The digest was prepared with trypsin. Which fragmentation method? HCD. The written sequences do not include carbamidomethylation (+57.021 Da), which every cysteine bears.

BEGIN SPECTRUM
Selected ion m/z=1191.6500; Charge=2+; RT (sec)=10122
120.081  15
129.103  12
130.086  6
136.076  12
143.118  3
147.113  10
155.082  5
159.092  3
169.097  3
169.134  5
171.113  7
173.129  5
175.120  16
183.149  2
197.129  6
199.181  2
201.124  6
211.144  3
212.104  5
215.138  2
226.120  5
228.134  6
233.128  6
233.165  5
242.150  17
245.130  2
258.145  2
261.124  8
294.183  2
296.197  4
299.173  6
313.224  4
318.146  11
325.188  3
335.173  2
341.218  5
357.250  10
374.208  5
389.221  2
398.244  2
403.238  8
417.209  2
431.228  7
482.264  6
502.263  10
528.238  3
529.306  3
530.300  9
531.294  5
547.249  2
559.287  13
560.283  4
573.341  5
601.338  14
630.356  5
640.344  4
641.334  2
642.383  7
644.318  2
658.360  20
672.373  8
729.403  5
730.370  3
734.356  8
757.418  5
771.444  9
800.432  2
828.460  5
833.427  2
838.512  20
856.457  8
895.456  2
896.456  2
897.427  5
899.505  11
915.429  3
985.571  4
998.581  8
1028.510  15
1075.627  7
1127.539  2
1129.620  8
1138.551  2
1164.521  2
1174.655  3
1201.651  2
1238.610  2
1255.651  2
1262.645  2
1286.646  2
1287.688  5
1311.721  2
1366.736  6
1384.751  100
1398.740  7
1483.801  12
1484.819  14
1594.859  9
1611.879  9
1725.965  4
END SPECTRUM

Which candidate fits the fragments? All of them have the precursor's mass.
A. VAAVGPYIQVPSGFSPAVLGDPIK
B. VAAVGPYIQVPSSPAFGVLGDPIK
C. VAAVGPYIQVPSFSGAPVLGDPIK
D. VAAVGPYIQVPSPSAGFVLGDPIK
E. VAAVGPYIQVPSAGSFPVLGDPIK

It is E, VAAVGPYIQVPSAGSFPVLGDPIK. b and y ion matches: 16 for A, 17 for B, 17 for C, 17 for D and 19 for E.

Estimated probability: 90%
Assignments: y1 = 147.113 | y3 = 357.250 | y5 = 529.306 | y6 = 642.383 | y8 = 838.512 | y9 = 985.571 | y11 = 1129.620 | y13 = 1287.688 | y14 = 1384.751 | y15 = 1483.801 | y16 = 1611.879 | b2 = 171.113 | b3 = 242.150 | b4 = 341.218 | b5 = 398.244 | b7 = 658.360 | b8 = 771.444 | b9 = 899.505 | b10 = 998.581 | y1-H2O = 129.103 | y1-NH3 = 130.086 | y14-H2O = 1366.736 | y16-NH3 = 1594.859 | b7-H2O = 640.344 | a2 = 143.118 | a4 = 313.224 | internal-GP = 155.082 | internal-VP-CO = 169.134 | internal-PI-CO = 183.149 | internal-VP = 197.129 | internal-PI = 211.144 | internal-QV = 228.134 | internal-PY-CO = 233.128 | internal-FP = 245.130 | internal-PY = 261.124 | internal-AAVG = 299.173 | internal-GPY = 318.146 | internal-QVP = 325.188 | internal-PYI = 374.208 | internal-GPYI = 431.228 | internal-PVLGD = 482.264 | internal-PYIQ = 502.263 | internal-PSAGSF = 547.249 | internal-PYIQV = 601.338 | immonium F = 120.081 | immonium Y = 136.076